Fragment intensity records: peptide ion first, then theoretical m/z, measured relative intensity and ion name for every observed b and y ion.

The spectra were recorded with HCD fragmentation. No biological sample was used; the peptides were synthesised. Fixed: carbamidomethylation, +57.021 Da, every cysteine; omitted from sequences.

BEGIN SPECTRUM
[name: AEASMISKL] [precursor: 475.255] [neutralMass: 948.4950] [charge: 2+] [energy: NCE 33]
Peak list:
• 132.102 → 45.87 (y1);
• 201.087 → 100.00 (b2);
• 260.197 → 29.42 (y2);
• 347.229 → 49.41 (y3);
• 460.313 → 22.35 (y4);
• 591.353 → 14.12 (y5);
• 678.385 → 25.88 (y6);
• 749.423 → 61.18 (y7);
• 878.465 → 4.71 (y8)
END SPECTRUM

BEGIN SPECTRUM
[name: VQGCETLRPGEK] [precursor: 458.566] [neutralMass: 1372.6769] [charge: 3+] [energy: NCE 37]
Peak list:
• 147.113 → 34.01 (y1);
• 228.134 → 24.00 (b2);
• 276.155 → 7.00 (y2);
• 285.156 → 1.00 (b3);
• 293.669 → 2.00 (y5^2);
• 333.177 → 15.00 (y3);
• 350.211 → 4.00 (y6^2);
• 400.735 → 16.00 (y7^2);
• 430.230 → 95.02 (y4);
• 465.256 → 13.00 (y8^2);
• 545.271 → 18.99 (y9^2);
• 573.782 → 24.00 (y10^2);
• 586.331 → 50.98 (y5);
• 637.812 → 2.00 (y11^2);
• 699.415 → 54.98 (y6);
• 800.462 → 100.00 (y7);
• 929.505 → 89.01 (y8);
• 1089.536 → 12.00 (y9);
• 1146.557 → 9.00 (y10)
END SPECTRUM

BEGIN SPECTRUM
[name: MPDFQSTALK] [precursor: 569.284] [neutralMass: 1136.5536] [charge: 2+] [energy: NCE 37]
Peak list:
• 147.113 → 50.98 (y1);
• 229.101 → 7.00 (b2);
• 260.197 → 31.01 (y2);
• 331.234 → 27.00 (y3);
• 344.127 → 20.00 (b3);
• 432.282 → 24.00 (y4);
• 491.196 → 3.00 (b4);
• 503.764 → 37.99 (y9^2);
• 519.314 → 50.00 (y5);
• 619.254 → 3.00 (b5);
• 647.372 → 26.00 (y6);
• 794.441 → 68.99 (y7);
• 909.468 → 100.00 (y8);
• 1006.520 → 54.00 (y9)
END SPECTRUM

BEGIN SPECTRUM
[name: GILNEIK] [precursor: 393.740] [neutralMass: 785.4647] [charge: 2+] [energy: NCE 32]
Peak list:
• 147.113 → 47.00 (y1);
• 171.113 → 27.00 (b2);
• 260.197 → 58.98 (y2);
• 284.197 → 3.00 (b3);
• 389.239 → 13.00 (y3);
• 503.282 → 40.99 (y4);
• 527.282 → 3.00 (b5);
• 616.366 → 100.00 (y5)
END SPECTRUM

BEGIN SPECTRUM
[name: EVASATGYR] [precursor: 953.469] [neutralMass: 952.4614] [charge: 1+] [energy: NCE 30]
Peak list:
• 175.119 → 100.00 (y1);
• 229.118 → 9.00 (b2);
• 300.155 → 10.00 (b3);
• 338.182 → 9.00 (y2);
• 387.187 → 13.00 (b4);
• 395.204 → 21.00 (y3);
• 496.251 → 20.00 (y4);
• 559.272 → 17.00 (b6);
• 567.289 → 15.00 (y5);
• 616.294 → 9.00 (b7);
• 654.321 → 15.00 (y6);
• 725.358 → 11.00 (y7);
• 824.426 → 77.00 (y8)
END SPECTRUM

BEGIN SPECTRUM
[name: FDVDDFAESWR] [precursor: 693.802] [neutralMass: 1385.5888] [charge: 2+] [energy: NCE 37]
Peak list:
• 175.119 → 39.99 (y1);
• 263.103 → 100.00 (b2);
• 361.198 → 13.00 (y2);
• 362.171 → 3.00 (b3);
• 448.230 → 50.98 (y3);
• 477.198 → 5.00 (b4);
• 577.273 → 32.01 (y4);
• 648.310 → 62.99 (y5);
• 795.378 → 89.99 (y6);
• 910.405 → 62.99 (y7);
• 1025.432 → 85.01 (y8);
• 1124.501 → 39.99 (y9);
• 1239.528 → 20.00 (y10)
END SPECTRUM

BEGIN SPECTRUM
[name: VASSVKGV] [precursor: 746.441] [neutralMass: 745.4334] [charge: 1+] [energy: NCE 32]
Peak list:
• 171.113 → 15.00 (b2);
• 258.145 → 13.00 (b3);
• 303.203 → 100.00 (y3);
• 345.177 → 36.01 (b4);
• 402.271 → 11.00 (y4);
• 444.245 → 27.00 (b5);
• 489.303 → 9.00 (y5);
• 572.340 → 9.00 (b6);
• 576.335 → 16.00 (y6);
• 629.362 → 26.00 (b7);
• 647.372 → 9.00 (y7)
END SPECTRUM

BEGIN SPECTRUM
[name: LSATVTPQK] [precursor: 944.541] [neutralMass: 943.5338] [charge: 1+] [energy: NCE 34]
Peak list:
• 147.113 → 1.00 (y1);
• 201.123 → 6.00 (b2);
• 272.160 → 3.00 (b3);
• 275.171 → 8.00 (y2);
• 372.224 → 100.00 (y3);
• 373.208 → 10.00 (b4);
• 472.277 → 4.00 (b5);
• 473.272 → 32.01 (y4);
• 572.340 → 5.00 (y5);
• 573.324 → 5.00 (b6);
• 673.388 → 3.00 (y6);
• 744.425 → 3.00 (y7)
END SPECTRUM

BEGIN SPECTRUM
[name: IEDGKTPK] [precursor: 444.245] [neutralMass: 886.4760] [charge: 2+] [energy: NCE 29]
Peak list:
• 147.113 → 9.00 (y1);
• 243.134 → 40.99 (b2);
• 244.166 → 21.00 (y2);
• 323.182 → 6.00 (y6^2);
• 345.213 → 10.00 (y3);
• 387.703 → 10.00 (y7^2);
• 530.330 → 17.00 (y5);
• 645.357 → 100.00 (y6);
• 774.399 → 75.00 (y7)
END SPECTRUM

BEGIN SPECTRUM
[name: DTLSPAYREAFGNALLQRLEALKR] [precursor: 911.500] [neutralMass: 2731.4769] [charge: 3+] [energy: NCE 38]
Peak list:
• 175.119 → 100.00 (y1);
• 217.082 → 27.00 (b2);
• 303.214 → 5.00 (y2);
• 330.166 → 9.00 (b3);
• 416.298 → 3.00 (y3);
• 417.198 → 10.00 (b4);
• 487.335 → 22.00 (y4);
• 507.314 → 2.00 (y8^2);
• 563.856 → 2.00 (y9^2);
• 616.378 → 6.00 (y5);
• 620.398 → 2.00 (y10^2);
• 655.917 → 3.00 (y11^2);
• 712.938 → 2.00 (y12^2);
• 729.462 → 14.00 (y6);
• 741.449 → 4.00 (y13^2);
• 747.355 → 4.00 (b14^2);
• 814.983 → 6.00 (y14^2);
• 850.502 → 12.00 (y15^2);
• 904.452 → 3.00 (b8);
• 915.023 → 13.00 (y16^2);
• 1002.518 → 3.00 (b18^2);
• 1033.495 → 2.00 (b9);
• 1059.061 → 2.00 (b19^2);
• 1104.532 → 2.00 (b10);
• 1123.582 → 10.00 (b20^2);
• 1158.650 → 3.00 (y20^2);
• 1159.100 → 4.00 (b21^2);
• 1202.166 → 7.00 (y21^2);
• 1215.642 → 5.00 (b22^2);
• 1279.690 → 20.00 (b23^2)
END SPECTRUM

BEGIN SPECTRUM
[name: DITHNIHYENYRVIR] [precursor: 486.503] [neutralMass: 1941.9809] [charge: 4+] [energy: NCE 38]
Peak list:
• 175.119 → 60.01 (y1);
• 229.118 → 13.33 (b2);
• 288.203 → 8.89 (y2);
• 330.166 → 2.22 (b3);
• 353.722 → 4.44 (y5^2);
• 387.271 → 13.33 (y3);
• 410.743 → 20.00 (y6^2);
• 417.219 → 13.33 (y9^3);
• 467.225 → 4.44 (b4);
• 475.264 → 24.44 (y7^2);
• 492.928 → 4.44 (y11^3);
• 538.615 → 35.55 (y12^3);
• 556.796 → 91.11 (y8^2);
• 572.297 → 13.33 (y13^3);
• 581.268 → 11.11 (b5);
• 625.325 → 95.56 (y9^2);
• 681.867 → 48.88 (y10^2);
• 694.352 → 4.44 (b6);
• 738.889 → 100.00 (y11^2);
• 820.479 → 4.44 (y6);
• 949.521 → 4.44 (y7);
• 1112.585 → 4.44 (y8)
END SPECTRUM